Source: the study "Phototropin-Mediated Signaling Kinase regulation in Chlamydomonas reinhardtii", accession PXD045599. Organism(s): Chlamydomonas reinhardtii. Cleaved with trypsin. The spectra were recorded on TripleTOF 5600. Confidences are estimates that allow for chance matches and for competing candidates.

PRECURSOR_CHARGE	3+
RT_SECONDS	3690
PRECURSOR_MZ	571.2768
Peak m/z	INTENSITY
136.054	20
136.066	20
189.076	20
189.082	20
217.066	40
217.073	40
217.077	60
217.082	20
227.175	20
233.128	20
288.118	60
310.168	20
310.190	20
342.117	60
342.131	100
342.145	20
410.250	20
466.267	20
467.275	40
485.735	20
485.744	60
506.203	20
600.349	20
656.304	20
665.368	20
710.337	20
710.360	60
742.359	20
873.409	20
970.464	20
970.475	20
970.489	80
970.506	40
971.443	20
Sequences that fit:
  SEAIPEDPYEDGVYK, good, 90%
Elemental formula: C76H110N16O29; Precursor mass error: +26.9 ppm; Share of listed intensity explained: 18%; Protein's organism: Chlamydomonas reinhardtii
Peaks accounted for:
ion	m/z
b3	288.118
b2	217.082
y4	466.267
y8^2+	485.735
y11^2+	656.304
y6	710.337
y7	873.409
y8	970.464